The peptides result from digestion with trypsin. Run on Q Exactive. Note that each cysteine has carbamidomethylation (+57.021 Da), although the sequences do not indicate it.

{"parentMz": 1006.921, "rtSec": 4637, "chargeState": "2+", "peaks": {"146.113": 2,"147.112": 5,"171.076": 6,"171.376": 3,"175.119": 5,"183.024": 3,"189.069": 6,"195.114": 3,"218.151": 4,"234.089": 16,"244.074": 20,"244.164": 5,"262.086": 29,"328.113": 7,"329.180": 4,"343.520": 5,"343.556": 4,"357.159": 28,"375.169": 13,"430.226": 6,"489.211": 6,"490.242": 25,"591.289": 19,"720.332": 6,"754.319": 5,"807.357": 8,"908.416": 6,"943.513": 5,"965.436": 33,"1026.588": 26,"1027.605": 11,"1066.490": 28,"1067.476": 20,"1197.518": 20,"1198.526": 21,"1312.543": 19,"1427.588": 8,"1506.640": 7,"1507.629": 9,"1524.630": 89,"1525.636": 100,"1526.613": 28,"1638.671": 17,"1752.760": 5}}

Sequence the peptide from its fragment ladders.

A neutral mass of 2011.827 Da follows from the precursor at m/z 1006.921 with charge 2+.

y series, read from the C-terminus, starting from water plus a proton (19.018):
y1 175.119: +156.101 = R
y 490.242: +315.123 = possibly E + W (order not shown)
y 591.289: +101.047 = T
y 720.332: +129.043 = E
y 807.357: +87.025 = S
y 908.416: +101.059 = T
y 965.436: +57.020 = G
y 1066.490: +101.054 = T
y 1197.518: +131.028 = M
y 1312.543: +115.025 = D
y 1427.588: +115.045 = D
y 1524.630: +97.042 = P
y 1638.671: +114.041 = N
Last y -> MH+ (whole peptide): 374.16 = a stretch of undetermined residues

Starting from a proton (1.007), the b series reads from the N-terminus:
b2 262.086: +261.079 = possibly C(+57.02) + T, or M(+15.99) + N (order not shown)
b3 375.169: +113.083 = L/I
b4 489.211: +114.042 = N

Result: (261.079 Da)LNPDDMTGTSET(315.123 Da)R, incomplete where a mass is shown. Read L as L or I.

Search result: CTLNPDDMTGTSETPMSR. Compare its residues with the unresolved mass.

261.079 Da is C(cam)T, whose residues add up to 261.078.
315.123 Da is PMS, whose residues add up to 315.125.
The whole peptide comes to 2011.829 Da, against 2011.827 measured.

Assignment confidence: very strong, 99%
Assigned peaks: 175.12 (y1); 490.24 (y4); 591.29 (y5); 720.33 (y6); 807.36 (y7); 908.42 (y8); 965.44 (y9); 1066.49 (y10); 1197.52 (y11); 1312.54 (y12); 1427.59 (y13); 1524.63 (y14); 1638.67 (y15); 262.09 (b2); 375.17 (b3); 489.21 (b4); 1506.64 (y14-H2O); 1507.63 (y14-NH3); 244.07 (b2-H2O); 357.16 (b3-H2O); 234.09 (a2); 328.11 (internal PDD); 329.18 (internal TLN); 1198.53 (y11 isotope); 1525.64 (y14 isotope)